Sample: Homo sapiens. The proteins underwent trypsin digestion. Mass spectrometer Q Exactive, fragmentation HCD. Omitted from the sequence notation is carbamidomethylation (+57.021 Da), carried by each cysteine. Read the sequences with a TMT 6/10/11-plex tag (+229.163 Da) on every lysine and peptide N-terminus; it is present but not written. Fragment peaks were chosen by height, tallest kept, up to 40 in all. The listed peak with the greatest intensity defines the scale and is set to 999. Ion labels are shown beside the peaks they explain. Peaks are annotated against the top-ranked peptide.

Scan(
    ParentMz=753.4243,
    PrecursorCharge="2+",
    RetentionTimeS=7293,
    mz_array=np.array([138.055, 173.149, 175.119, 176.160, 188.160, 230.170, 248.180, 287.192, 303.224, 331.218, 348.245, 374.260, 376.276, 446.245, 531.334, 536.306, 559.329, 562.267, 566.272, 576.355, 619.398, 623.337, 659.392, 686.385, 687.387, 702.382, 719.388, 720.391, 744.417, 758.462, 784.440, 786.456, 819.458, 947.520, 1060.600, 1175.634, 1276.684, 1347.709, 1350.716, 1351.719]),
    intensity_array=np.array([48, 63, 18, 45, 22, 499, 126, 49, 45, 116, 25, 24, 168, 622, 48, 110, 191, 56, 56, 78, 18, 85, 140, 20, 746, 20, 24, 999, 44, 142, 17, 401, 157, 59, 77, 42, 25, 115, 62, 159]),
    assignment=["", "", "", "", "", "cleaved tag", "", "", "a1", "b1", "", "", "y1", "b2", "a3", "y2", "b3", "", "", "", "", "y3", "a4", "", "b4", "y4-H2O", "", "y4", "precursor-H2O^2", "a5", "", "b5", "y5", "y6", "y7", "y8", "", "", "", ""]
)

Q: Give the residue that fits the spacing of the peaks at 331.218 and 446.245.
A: The residue mass of aspartate (D) is 115.027, which matches the gap of 115.027.

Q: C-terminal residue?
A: Lysine (K)

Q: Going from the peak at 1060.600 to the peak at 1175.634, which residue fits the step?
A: The separation is 115.034, consistent with aspartate (D) at residue mass 115.027.

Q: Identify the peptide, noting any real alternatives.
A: TDLQVPSCK
Confidence: 99%

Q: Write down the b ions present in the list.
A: b1, b2, b3, b4 and b5.